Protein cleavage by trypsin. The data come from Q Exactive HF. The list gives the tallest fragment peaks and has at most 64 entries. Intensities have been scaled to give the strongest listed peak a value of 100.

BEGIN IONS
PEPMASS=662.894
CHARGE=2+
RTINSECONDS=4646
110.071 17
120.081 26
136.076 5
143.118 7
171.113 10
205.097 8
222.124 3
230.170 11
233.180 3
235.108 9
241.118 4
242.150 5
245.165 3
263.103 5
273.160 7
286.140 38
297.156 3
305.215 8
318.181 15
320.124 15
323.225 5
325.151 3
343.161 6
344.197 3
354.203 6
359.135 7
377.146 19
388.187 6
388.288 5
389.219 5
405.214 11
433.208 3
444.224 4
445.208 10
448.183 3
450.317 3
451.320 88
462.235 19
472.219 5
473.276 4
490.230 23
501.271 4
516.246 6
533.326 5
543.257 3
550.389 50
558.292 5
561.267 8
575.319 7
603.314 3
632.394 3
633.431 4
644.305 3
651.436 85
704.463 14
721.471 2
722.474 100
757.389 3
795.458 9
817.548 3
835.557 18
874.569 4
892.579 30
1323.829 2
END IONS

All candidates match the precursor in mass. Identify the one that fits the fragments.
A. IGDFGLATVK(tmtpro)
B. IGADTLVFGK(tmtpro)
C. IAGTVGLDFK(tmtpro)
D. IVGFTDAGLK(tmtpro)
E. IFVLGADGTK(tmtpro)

A, which is IGDFGLATVK(tmtpro).

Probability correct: 99%
Labelled peaks:
451.32 → y1
550.39 → y2
651.44 → y3
722.47 → y4
835.56 → y5
892.58 → y6
171.11 → b2
286.14 → b3
433.21 → b4
490.23 → b5
603.31 → b6
633.43 → y3-H2O
704.46 → y4-H2O
817.55 → y5-H2O
874.57 → y6-H2O
472.22 → b5-H2O
757.39 → b8-H2O
143.12 → a2
405.21 → a4
462.24 → a5
575.32 → a6
205.10 → int FG
235.11 → int DF-CO
242.15 → int GLA
263.10 → int DF
318.18 → int FGL
320.12 → int GDF
377.15 → int GDFG
389.22 → int FGLA
120.08 → imm(F)
305.22 → whole tag